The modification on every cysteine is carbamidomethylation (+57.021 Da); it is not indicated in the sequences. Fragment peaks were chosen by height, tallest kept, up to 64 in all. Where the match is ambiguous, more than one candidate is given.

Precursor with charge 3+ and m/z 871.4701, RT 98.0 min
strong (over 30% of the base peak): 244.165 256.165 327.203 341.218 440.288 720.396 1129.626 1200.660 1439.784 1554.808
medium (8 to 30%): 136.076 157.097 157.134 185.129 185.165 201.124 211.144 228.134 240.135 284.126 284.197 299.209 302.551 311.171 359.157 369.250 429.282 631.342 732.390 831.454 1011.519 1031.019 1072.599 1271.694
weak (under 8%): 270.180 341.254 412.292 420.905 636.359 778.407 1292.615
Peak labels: 244.165 y2 +PK, 429.282 y4 +GK, 631.342 y6 +SD, 732.390 y7 +T, 831.454 y8 +V, 1072.599 y10 +LQ, 1129.626 y11 +G, 1200.660 y12 +A, 1271.694 y13 +A, 1439.784 y15 +PA, 720.396 y15++, 1554.808 y16 +D, 157.097 b2 +GV, 256.165 b3 +V, 369.250 b4 +I, 440.288 b5 +A, 341.254 a4, 412.292 a5, 157.134 int. IA-CO, 185.129 int. IA, 201.124 int. VT, 228.134 int. QV, 240.135 int. PAA, 284.126 int. DPA, 284.197 int. VIA, 311.171 int. PAAA, 341.218 int. LQV, 359.157 int. DSGV
Candidates, best first:
1. GVVIAIFDSGVDPAAAGLQVTSDGKPK - 99%
Mods: none
Formula: C116H190N30O38
Monoisotopic mass: 2611.3857 Da
Precursor mass error: +1.0 ppm
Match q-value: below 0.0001
From protein: Tripeptidyl-peptidase 2 (KK1_007482, A0A151U676)
Protein positions: 61-87
Taxon: Cajanus cajan
Precursor neutral mass: 2611.388 Da

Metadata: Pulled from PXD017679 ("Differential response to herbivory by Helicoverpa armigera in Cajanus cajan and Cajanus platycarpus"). Biological source: Cajanus cajan. Leaf proteomes of pod borer susceptible Cajanus cajan and resistant wild relative Cajanus platycarpus are compared after Helicoverpa armigera herbivory. The design likely includes control and herbivore-fed leaves at time points such as 96 h. Peptides were generated by digestion with trypsin. Spectrometer: Q Exactive HF.